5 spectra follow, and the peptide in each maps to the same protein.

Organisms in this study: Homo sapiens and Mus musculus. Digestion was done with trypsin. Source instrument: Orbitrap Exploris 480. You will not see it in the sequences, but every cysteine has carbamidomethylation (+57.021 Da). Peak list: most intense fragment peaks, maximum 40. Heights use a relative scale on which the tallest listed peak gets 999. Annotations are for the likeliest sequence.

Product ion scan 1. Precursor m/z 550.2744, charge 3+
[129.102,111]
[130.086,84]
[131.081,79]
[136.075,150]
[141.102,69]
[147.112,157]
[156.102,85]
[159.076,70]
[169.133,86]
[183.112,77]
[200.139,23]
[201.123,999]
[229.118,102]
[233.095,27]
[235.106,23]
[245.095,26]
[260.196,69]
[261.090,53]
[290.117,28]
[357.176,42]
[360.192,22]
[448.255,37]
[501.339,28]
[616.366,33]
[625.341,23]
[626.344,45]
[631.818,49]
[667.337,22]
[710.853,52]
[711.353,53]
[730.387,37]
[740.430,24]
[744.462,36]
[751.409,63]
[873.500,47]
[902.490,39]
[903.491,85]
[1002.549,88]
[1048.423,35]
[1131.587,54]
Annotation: 129.102: y1-H2O | 130.086: y1-NH3 | 131.081: int(SA-CO) | 147.112: y1 | 159.076: int(SA) | 201.123: a2 | 229.118: b2 | 233.095: int(ME-CO) | 260.196: y2 | 261.090: int(ME) | 290.117: int(SAM) | 357.176: int(DQL) | 501.339: y4 | 616.366: y5 | 631.818: y10++ | 667.337: y11++ | 710.853: y12++ | 711.353: y12++ 13C | 744.462: y6 | 873.500: y7 | 1002.549: y8 | 1131.587: y9
Proposed sequence: DISAMEEEKDQLIK
Probability correct: 0.99

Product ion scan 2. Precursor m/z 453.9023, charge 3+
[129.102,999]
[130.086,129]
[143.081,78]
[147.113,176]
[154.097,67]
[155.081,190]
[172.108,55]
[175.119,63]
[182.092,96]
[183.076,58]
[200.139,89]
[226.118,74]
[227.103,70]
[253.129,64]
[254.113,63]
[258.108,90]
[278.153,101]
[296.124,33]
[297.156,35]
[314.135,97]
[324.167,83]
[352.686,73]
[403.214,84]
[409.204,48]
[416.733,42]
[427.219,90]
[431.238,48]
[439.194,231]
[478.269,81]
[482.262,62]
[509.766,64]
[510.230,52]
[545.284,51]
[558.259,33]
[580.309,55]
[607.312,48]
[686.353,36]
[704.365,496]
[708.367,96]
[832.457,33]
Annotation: 129.102: y1-H2O | 130.086: y1-NH3 | 143.081: int(AA) | 147.113: y1 | 172.108: a2 | 182.092: b2-H2O | 183.076: b2-NH3 | 200.139: int(AK) | 227.103: int(PE) | 253.129: b3-H2O | 254.113: b3-NH3 | 258.108: int(AAD) | 278.153: y2 | 296.124: int(PES-H2O) | 314.135: int(PES) | 324.167: b4-H2O | 352.686: y6++ | 416.733: y7++ | 427.219: int(PESL) | 439.194: b5-H2O | 478.269: y4 | 509.766: y9++ | 510.230: b6-H2O | 545.284: y10++ | 558.259: int(PESLM) | 607.312: y5 | 686.353: y6-H2O | 704.365: y6 | 832.457: y7
Proposed sequence: QAAADAKPESLMK
Probability correct: 0.99

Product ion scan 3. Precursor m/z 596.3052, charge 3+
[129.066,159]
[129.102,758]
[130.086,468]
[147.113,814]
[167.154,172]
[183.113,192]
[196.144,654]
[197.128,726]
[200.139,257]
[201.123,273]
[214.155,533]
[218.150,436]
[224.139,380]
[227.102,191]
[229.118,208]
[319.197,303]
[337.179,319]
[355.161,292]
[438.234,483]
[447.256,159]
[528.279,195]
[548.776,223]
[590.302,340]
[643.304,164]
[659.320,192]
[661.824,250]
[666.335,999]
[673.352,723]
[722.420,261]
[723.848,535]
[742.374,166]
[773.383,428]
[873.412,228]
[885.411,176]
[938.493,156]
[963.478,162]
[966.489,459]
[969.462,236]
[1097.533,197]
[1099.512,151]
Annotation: 129.102: y1-H2O | 130.086: y1-NH3 | 147.113: y1 | 200.139: y2-H2O | 201.123: y2-NH3 | 214.155: a2 | 218.150: y2 | 224.139: b2-H2O | 227.102: int(PE) | 229.118: int(DI) | 319.197: y3 | 337.179: y6++ | 355.161: int(PEQ) | 438.234: b4-H2O | 447.256: y4 | 528.279: int(IREE) | 548.776: b9-H2O++ | 590.302: p-H2O+++ | 661.824: b11-H2O++ | 666.335: y11++ | 673.352: y6 | 723.848: y12++ | 773.383: y13++ | 966.489: b8-NH3 | 1097.533: b9-NH3
Proposed sequence: QLVDIREEMPEQTAK
Probability correct: 0.99

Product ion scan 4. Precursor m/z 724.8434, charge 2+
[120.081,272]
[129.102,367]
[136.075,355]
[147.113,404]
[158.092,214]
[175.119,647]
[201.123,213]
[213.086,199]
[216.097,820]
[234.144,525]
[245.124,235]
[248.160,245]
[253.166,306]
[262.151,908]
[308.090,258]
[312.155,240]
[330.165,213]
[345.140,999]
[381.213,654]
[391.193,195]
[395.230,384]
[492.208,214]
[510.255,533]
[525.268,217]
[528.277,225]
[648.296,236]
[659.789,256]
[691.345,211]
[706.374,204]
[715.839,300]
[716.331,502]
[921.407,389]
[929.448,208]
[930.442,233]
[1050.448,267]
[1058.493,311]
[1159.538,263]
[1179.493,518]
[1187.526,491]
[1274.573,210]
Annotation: 158.092: y1-NH3 | 175.119: y1 | 245.124: y2-NH3 | 253.166: b2-NH3 | 262.151: y2 | 391.193: y3 | 528.277: b4 | 648.296: y5 | 659.789: y10-NH3++ | 715.839: p-H2O++ | 716.331: p-NH3++ | 921.407: y7 | 929.448: b7 | 1050.448: y8 | 1058.493: b8 | 1159.538: a9 | 1179.493: y9 | 1187.526: b9 | 1274.573: b10
Proposed sequence: LREECLQEESR
Probability correct: 0.99

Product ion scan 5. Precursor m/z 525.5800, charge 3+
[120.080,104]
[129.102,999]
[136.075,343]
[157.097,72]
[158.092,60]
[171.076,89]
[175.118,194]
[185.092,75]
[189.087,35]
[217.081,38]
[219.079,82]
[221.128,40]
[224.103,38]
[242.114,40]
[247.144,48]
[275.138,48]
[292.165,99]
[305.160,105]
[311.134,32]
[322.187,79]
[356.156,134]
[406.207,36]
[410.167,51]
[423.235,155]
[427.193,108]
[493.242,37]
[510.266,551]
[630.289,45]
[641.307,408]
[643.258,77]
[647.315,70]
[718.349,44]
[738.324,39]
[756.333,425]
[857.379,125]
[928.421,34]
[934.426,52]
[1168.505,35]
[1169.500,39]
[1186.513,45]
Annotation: 120.080: F immonium | 136.075: Y immonium | 157.097: int(PS-CO) | 158.092: y1-NH3 | 171.076: int(ST-H2O) | 175.118: y1 | 185.092: int(PS) | 189.087: int(ST) | 217.081: int(TD) | 219.079: int(MS) | 224.103: int(PSG-H2O) | 242.114: int(PSG) | 275.138: b2-NH3 | 292.165: b2 | 305.160: y2-NH3 | 322.187: y2 | 356.156: int(PSGN) | 406.207: y3-NH3 | 423.235: y3 | 427.193: int(PSGNA) | 493.242: y4-NH3 | 510.266: y4 | 630.289: b6-NH3 | 641.307: y5 | 647.315: b6 | 718.349: b7 | 738.324: y6-H2O | 756.333: y6 | 857.379: y7 | 928.421: y8 | 934.426: b9 | 1168.505: y11-H2O | 1169.500: y11-H2O 13C | 1186.513: y11
Proposed sequence: YKPSGNATDMSTFR
Probability correct: 0.90
Also possible: KYPSGNATDMSTFR (0.05)
The peaks leave doubt about the order of one residue pair.

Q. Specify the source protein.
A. Intraflagellar transport protein 81 homolog (IFT81, Q8WYA0, Homo sapiens).

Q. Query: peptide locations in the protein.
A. QLVDIREEMPEQTAK (49-63), YKPSGNATDMSTFR (74-87), DISAMEEEKDQLIK (174-187), QAAADAKPESLMK (252-264), LREECLQEESR (553-563).

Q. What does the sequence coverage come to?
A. Coverage: 67 of 676 residues, 10%.